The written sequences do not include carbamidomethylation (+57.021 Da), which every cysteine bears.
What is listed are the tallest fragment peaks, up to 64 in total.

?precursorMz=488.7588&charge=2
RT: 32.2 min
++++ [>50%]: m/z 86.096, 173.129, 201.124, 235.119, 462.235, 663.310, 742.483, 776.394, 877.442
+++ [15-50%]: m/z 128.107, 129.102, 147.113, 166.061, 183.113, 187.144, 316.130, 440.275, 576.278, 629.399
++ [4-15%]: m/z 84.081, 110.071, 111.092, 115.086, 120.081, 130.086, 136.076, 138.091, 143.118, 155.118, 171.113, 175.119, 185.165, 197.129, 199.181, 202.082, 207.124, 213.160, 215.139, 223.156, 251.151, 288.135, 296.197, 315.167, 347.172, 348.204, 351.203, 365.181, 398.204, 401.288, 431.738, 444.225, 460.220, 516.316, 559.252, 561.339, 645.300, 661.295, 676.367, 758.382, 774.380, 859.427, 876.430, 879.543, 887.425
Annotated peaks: [(147.11, "y1"), (365.18, "y2"), (462.24, "y3"), (576.28, "y4"), (663.31, "y5"), (776.39, "y6"), (877.44, "y7"), (201.12, "b2"), (129.10, "y1-H2O"), (130.09, "y1-NH3"), (347.17, "y2-H2O"), (444.23, "y3-H2O"), (559.25, "y4-NH3"), (645.30, "y5-H2O"), (758.38, "y6-H2O"), (859.43, "y7-H2O"), (183.11, "b2-H2O"), (296.20, "b3-H2O"), (173.13, "a2"), (187.14, "internal TL-CO"), (197.13, "internal TL-H2O"), (202.08, "internal SN"), (215.14, "internal TL"), (288.14, "internal PW[Dioxidation]-CO"), (315.17, "internal LSN"), (316.13, "internal PW[Dioxidation]"), (84.08, "Imm-K-NH3"), (86.10, "Imm-L/I")]
Hits:
  VTLSNPW[Dioxidation]K - 90%
Modified residues: dioxidation on W7 | Calculated monoisotopic mass: 975.5025 Da | Mass error: +0.5 ppm | Cleavages seen: 7 of 7 | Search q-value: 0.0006 | Precursor neutral mass: 975.503 Da | Residues the ladder does not order: none

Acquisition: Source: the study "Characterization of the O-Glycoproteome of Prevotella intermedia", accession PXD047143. Sample organism: Prevotella intermedia ATCC 25611 = DSM 20706. Experimental condition: strain: ATCC 25611. Enzymatic digestion was performed using trypsin. Acquired on Orbitrap Fusion Lumos.